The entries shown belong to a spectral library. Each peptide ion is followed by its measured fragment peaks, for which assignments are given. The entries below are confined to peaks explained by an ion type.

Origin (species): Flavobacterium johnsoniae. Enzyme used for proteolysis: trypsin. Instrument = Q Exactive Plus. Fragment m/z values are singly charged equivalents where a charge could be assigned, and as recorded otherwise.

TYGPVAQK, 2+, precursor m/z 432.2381
#1 70.066 | 4 (imm(P))
#2 72.082 | 4 (imm(V))
#3 74.061 | 10 (a1)
#4 84.045 | 4 (imm(Q-NH3))
#5 84.081 | 5 (imm(K-NH3))
#6 101.072 | 9 (imm(Q))
#7 127.087 | 2 (int GP-CO)
#8 129.103 | 8 (y1-H2O)
#9 130.087 | 3 (y1-NH3)
#10 136.076 | 14 (imm(Y))
#11 143.118 | 12 (int VA-CO)
#12 147.113 | 7 (y1)
#13 155.082 | 4 (int GP)
#14 169.133 | 2 (int PV-CO)
#15 171.113 | 1 (int VA)
#16 193.097 | 5 (int YG-CO)
#17 197.129 | 1 (int PV)
#18 200.103 | 2 (int AQ)
#19 221.092 | 1 (int YG)
#20 237.124 | 100 (a2)
#21 254.150 | 5 (int GPV)
#22 257.161 | 3 (y2-H2O)
#23 258.144 | 5 (y2-NH3)
#24 265.118 | 9 (b2)
#25 275.171 | 5 (y2)
#26 322.140 | 2 (b3)
#27 325.187 | 6 (int GPVA)
#28 346.209 | 15 (y3)
#29 423.231 | 1 (precursor-H2O++)
#30 445.277 | 2 (y4)
#31 542.331 | 16 (y5)
#32 599.352 | 60 (y6)
#33 762.417 | 4 (y7)
Confidence in the match: 90%